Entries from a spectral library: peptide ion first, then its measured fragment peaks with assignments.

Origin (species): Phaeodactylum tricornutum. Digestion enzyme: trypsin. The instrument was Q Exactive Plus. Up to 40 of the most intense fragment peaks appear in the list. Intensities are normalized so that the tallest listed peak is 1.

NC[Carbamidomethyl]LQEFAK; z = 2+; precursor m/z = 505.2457
143.118: 0.234
147.113: 0.878 [y1]
159.076: 0.456
159.091: 0.323
167.092: 0.222
171.076: 0.243
173.128: 0.384
175.119: 0.586
177.102: 0.542
181.097: 0.310
183.113: 0.344
201.123: 0.438 [y2-NH3]
207.111: 0.223
218.151: 0.292 [y2]
242.150: 0.242
254.150: 0.227
275.080: 0.404 [b2]
304.161: 0.351
365.218: 0.296 [y3]
404.197: 0.505
442.711: 0.225
494.263: 0.369 [y4]
555.301: 0.240
557.243: 0.216
575.315: 0.416
604.311: 0.323 [y5-H2O]
605.296: 0.536 [y5-NH3]
622.320: 0.601 [y5]
657.333: 0.235
686.421: 0.355
718.344: 0.246
735.403: 1.000 [y6]
738.380: 0.358
739.330: 0.224
740.325: 0.238
805.368: 0.305
809.417: 0.573
832.388: 0.216
896.446: 0.779
905.419: 0.364
Confidence in the match: 0.90

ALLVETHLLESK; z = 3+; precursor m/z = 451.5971
102.055: 0.180 [imm E]
110.071: 0.250 [imm H]
115.086: 0.084
120.080: 0.645
127.086: 0.077
129.102: 0.541 [y1-H2O]
130.086: 0.174 [y1-NH3]
136.075: 0.134
141.101: 0.102
143.081: 0.083
143.117: 0.157
147.112: 0.278 [y1]
157.133: 1.000 [a2]
175.118: 0.183
183.148: 0.090
185.128: 0.286 [b2]
185.164: 0.544
199.180: 0.097
201.122: 0.378
211.143: 0.103
213.159: 0.197
217.096: 0.076
229.117: 0.135
234.144: 0.326 [y2]
239.113: 0.101
256.164: 0.234
274.150: 0.080
288.200: 0.079
345.174: 0.073 [y3-H2O]
391.231: 0.121
414.232: 0.077 [y7++]
476.271: 0.131 [y4]
481.238: 0.110 [internal ETHL]
528.286: 0.142 [y9++]
547.295: 0.474
589.352: 0.120 [y5]
594.318: 0.112
726.409: 0.103 [y6]
827.456: 0.153 [y7]
956.502: 0.219 [y8]
Confidence in the match: 0.99